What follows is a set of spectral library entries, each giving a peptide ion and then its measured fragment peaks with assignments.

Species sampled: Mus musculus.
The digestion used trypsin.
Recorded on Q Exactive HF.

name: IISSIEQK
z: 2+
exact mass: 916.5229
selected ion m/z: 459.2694
69.070; 2.8
70.066; 2.4
72.081; 3.1
84.081; 3.3 <imm(K-NH3)>
86.097; 100.0 <imm(L/I)>
101.071; 1.9 <imm(Q)>
110.071; 4.9
120.081; 1.6
129.102; 4.9 <y1-H2O>
130.086; 1.9 <y1-NH3>
147.113; 3.1 <y1>
152.056; 2.6
173.129; 2.3 <int(IS-CO)>
175.119; 1.4
199.180; 63.3 <a2>
201.123; 1.9 <int(IS)>
215.102; 1.6
227.175; 13.4 <b2>
243.134; 1.7 <int(IE)>
257.161; 4.9 <y2-H2O>
258.108; 1.9 <int(EQ)>
258.145; 7.2 <y2-NH3>
270.144; 5.6 <int(ISS-H2O)>
275.171; 9.1 <y2>
288.155; 1.9 <int(ISS)>
294.167; 2.0
369.177; 2.2
371.192; 1.6 <int(IEQ)>
386.203; 7.3 <y3-H2O>
399.187; 1.8
404.214; 5.0 <y3>
417.199; 4.7 <int(SSIE)>
441.190; 1.6
449.702; 2.8
517.299; 3.0 <y4>
604.329; 4.1 <y5>
673.353; 2.1 <y6-H2O>
674.336; 2.5 <y6-NH3>
691.361; 48.1 <y6>
804.445; 6.6 <y7>
Est. probability: 99%